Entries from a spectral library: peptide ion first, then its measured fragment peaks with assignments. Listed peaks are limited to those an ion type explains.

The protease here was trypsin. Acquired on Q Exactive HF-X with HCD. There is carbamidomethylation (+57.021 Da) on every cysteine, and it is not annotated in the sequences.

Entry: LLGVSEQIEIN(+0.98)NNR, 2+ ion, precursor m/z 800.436
(129.1043 453) "GV-CO internal"
(157.0997 303) "GV internal"
(175.1217 264) "y1"
(199.1833 823) "a2"
(227.1788 597) "b2"
(284.2009 929) "b3"
(371.1950 204) "EQI internal"
(403.2108 555) "y3"
(518.2391 784) "y4"
(631.3276 418) "y5"
(760.3699 669) "y6"
(873.4564 496) "y7"
(1001.5142 317) "y8"
(1130.5624 264) "y9"
(1217.5924 999) "y10"
(1373.6862 423) "y12"
Confidence: high

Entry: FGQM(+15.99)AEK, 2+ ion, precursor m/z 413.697
(120.0827 999) "F immonium"
(130.0882 334) "y1-NH3"
(147.1150 617) "y1"
(258.1487 481) "y2-H2O"
(276.1591 477) "y2"
(333.1614 136) "b3"
(347.1980 558) "y3"
(463.1668 80) "b4-NH3"
Confidence: very high